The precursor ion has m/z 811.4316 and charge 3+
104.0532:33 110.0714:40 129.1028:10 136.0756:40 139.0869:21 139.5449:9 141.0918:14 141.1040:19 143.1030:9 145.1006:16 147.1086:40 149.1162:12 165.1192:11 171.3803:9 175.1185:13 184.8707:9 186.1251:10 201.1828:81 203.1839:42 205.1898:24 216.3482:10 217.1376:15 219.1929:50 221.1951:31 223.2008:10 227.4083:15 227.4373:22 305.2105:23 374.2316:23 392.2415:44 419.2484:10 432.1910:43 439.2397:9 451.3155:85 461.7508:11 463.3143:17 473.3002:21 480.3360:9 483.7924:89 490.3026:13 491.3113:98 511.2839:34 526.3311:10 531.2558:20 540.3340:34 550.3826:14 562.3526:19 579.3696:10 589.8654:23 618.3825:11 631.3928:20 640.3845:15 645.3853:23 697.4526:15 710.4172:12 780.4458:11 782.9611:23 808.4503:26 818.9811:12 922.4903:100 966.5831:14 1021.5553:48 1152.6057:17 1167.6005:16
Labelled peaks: immonium M = 104.0532; immonium Y = 136.0756; tag ion = 305.2105; b1 = 392.2415; y1 = 451.3155; a2 = 463.3143; b2-H2O = 473.3002; b2 = 491.3113; int(PGYNV) = 531.2558; y2-NH3 = 562.3526; y2 = 579.3696; b4 = 645.3853; y3 = 710.4172; b5 = 808.4503; b6 = 922.4903; b7 = 1021.5553; b8 = 1152.6057; y7 = 1167.6005
Match: (+304.21)-SVPGYNVMILDDNMQK(+304.21) - 99%
PTMs: an iTRAQ 8-plex tag on the N-terminus and an iTRAQ 8-plex tag on K16 | Elemental formula: C92[13C]14H174N26[15N]2O32S2 | Mass error: +1.2 ppm | Share of listed intensity explained: 40% | Protein: Acyl-CoA synthetase short-chain family member 3, mitochondrial (ACSS3, A0A452FSI0) | Protein positions: 477-492 | Neutral mass: 2431.273 Da | Order taken from the database: P3-G4, L10-N13

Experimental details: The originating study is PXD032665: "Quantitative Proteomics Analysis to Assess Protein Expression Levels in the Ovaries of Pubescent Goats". The sample derives from Capra hircus. The enzyme used for digestion was trypsin. MS used: Q Exactive HF.